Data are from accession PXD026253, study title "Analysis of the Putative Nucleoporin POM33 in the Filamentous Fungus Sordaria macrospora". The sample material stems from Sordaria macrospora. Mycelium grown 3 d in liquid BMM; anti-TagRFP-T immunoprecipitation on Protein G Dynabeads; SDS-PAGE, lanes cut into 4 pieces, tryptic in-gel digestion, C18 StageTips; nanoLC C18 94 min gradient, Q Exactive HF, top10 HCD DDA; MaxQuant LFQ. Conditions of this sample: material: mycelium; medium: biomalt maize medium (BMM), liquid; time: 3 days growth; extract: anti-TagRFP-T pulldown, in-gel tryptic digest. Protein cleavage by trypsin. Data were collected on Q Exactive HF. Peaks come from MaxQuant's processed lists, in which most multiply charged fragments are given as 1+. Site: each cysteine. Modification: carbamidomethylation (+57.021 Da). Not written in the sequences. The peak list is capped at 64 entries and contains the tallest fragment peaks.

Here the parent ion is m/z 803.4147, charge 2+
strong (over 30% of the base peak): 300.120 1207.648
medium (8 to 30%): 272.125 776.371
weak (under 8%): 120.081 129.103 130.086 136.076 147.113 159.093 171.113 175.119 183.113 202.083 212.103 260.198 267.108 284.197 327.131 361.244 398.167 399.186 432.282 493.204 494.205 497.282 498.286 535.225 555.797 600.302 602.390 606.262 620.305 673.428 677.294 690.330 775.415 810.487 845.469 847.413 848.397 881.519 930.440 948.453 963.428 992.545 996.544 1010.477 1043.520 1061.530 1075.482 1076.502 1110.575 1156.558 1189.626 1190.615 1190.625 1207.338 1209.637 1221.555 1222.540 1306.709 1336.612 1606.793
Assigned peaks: 147.113 is y1; 260.198 is y2; 361.244 is y3; 432.282 is y4; 602.390 is y6; 673.428 is y7; 810.487 is y8; 881.519 is y9; 996.544 is y10; 1110.575 is y11; 555.797 is y11^2+; 1207.648 is y12; 1306.709 is y13; 300.120 is b3; 399.186 is b4; 1075.482 is b11; 129.103 is y1-H2O; 130.086 is y1-NH3; 1189.626 is y12-H2O; 1190.615 is y12-NH3; 494.205 is b10-NH3^2+; 1156.558 is b12-H2O; 272.125 is a3; 171.113 is AV internal; 212.103 is PN internal; 327.131 is PND internal; 398.167 is PNDA internal; 535.225 is PNDAH internal; 606.262 is PNDAHA internal
Proposed sequence: (fo)-GDVVPNDAHAAVATLK
Conf.: 0.85
Calculated monoisotopic mass: 1604.8158 Da
Mass error: -0.6 ppm
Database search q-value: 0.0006
Protein: Tubulin alpha chain (SMACR_08161, A0A8S8ZBB6)
Taxon: Sordaria macrospora
Residues the ladder does not order: G1-V3